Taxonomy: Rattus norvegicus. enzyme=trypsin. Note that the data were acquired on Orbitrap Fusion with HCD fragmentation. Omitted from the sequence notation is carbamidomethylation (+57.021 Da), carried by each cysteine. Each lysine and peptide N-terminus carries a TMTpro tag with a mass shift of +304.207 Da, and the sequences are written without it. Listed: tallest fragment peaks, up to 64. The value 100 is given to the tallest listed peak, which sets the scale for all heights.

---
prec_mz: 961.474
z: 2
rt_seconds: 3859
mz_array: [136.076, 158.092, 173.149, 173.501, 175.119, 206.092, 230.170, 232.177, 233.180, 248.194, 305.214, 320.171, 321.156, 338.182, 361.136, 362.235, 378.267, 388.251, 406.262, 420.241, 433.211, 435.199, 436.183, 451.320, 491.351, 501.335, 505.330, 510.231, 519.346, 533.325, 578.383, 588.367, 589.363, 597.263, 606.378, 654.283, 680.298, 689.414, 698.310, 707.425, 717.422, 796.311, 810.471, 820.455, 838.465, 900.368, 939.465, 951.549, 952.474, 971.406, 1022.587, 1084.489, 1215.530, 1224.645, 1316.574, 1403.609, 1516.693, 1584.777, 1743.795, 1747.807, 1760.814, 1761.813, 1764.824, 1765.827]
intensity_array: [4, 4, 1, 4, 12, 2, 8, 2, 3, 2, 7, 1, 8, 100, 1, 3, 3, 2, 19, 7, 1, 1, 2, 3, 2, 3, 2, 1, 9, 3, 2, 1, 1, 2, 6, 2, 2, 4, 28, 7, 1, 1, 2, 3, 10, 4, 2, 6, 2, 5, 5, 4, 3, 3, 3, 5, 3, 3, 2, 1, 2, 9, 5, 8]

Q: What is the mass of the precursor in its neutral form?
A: It comes to 1920.933 Da, via (m/z − 1.00728) × 2.

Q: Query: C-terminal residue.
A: That is arginine (R).

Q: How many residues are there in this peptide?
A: Its length is 15 residues.

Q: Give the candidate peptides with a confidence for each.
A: TLSTMIASDTSGDYR, 99%

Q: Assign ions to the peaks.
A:
136.08	imm Y
158.09	y1-NH3
175.12	y1
305.21	intact tag
320.17	y2-H2O
321.16	y2-NH3
338.18	y2
361.14	DTSG internal
378.27	a1
406.26	b1
433.21	LSTM internal
435.20	y3-H2O
436.18	y3-NH3
491.35	a2
501.34	b2-H2O
510.23	y4
519.35	b2
578.38	a3
588.37	b3-H2O
597.26	y5
606.38	b3
680.30	y6-H2O
689.41	b4-H2O
698.31	y6
707.43	b4
796.31	y7-NH3
810.47	a5
820.46	b5-H2O
838.47	b5
900.37	y8
951.55	b6
952.47	p-H2O(2+)
971.41	y9
1022.59	b7
1084.49	y10
1215.53	y11
1224.65	b9
1316.57	y12
1403.61	y13
1516.69	y14
1584.78	b13

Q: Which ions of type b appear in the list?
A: b1, b2, b3, b4, b5, b6, b7, b9 and b13.

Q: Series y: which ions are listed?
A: y1, y2, y4, y5, y6, y8, y9, y10, y11, y12, y13 and y14.

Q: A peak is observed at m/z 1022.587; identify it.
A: That's b7 at m/z 1022.587, in other words the first 7 residues (TLSTMIA), charge 1+.

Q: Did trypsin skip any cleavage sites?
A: Missed cleavages: none.